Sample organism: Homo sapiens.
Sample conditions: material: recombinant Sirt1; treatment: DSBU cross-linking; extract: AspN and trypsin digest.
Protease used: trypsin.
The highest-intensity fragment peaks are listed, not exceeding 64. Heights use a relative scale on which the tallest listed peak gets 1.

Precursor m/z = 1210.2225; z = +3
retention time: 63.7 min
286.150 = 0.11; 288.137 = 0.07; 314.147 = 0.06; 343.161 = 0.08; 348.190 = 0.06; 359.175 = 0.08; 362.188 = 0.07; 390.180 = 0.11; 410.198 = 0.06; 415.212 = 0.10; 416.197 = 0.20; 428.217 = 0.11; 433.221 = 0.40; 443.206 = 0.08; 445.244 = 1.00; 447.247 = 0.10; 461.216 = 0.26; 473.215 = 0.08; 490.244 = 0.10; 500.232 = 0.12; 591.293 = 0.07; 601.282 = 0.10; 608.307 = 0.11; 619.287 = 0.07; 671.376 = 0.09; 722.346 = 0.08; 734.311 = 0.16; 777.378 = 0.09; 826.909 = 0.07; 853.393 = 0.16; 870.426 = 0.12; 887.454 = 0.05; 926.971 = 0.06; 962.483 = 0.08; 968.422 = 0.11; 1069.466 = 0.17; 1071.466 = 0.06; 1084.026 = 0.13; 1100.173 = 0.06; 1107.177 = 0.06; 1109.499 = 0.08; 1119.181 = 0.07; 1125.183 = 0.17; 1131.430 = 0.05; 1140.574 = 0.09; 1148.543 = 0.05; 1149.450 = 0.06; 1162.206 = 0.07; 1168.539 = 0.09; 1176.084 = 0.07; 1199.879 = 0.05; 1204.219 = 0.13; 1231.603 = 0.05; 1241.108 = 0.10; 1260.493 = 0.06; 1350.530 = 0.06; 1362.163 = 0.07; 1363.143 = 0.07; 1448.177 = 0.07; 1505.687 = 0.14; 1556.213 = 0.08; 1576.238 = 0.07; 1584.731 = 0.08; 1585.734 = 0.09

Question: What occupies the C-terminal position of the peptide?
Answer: K (lysine).

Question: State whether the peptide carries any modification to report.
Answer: No, none to report.

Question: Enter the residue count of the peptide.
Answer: Residue count: 35.

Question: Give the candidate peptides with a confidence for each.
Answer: AGGAGFGTDGDDQEAINEAISVKQEVTDMNYPSNK (firm)

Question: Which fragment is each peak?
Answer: a_5 at 286.150, b_5 at 314.147, y_3 at 348.190, y_4-NH3 at 428.217, a_6 at 433.221, b_6-H2O at 443.206, y_4 at 445.244, b_6 at 461.216, b_7-H2O at 500.232, a_8 at 591.293, b_8-H2O at 601.282, y_5 at 608.307, b_8 at 619.287, y_6 at 722.346, b_9 at 734.311, y_13(2+) at 777.378, y_14(2+) at 826.909, y_7 at 853.393, y_15(2+) at 870.426, y_16(2+) at 926.971, y_17(2+) at 962.483, y_8 at 968.422, y_9 at 1069.466, y_19(2+) at 1084.026, b_13-H2O at 1131.430, y_20(2+) at 1140.574, b_13 at 1149.450, y_10 at 1168.539, y_21(2+) at 1176.084, prec-H2O(3+) at 1204.219, y_22-H2O(2+) at 1231.603, b_14-H2O at 1260.493, y_24(2+) at 1362.163, y_26(2+) at 1448.177, y_27(2+) at 1505.687, y_28(2+) at 1556.213, y_29(2+) at 1584.731

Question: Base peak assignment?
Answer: m/z 445.244 is due to y_4, that is, the last 4 residues (PSNK), charge 1+.

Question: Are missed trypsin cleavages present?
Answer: 1 missed: after K23.

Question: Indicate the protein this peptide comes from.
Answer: NAD-dependent protein deacetylase sirtuin-1 (SIRT1, Q96EB6), residues 712 to 746.

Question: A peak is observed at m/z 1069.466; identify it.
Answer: The ion y_9 gives the peak at m/z 1069.466; it corresponds to the last 9 residues (TDMNYPSNK), charge 1+.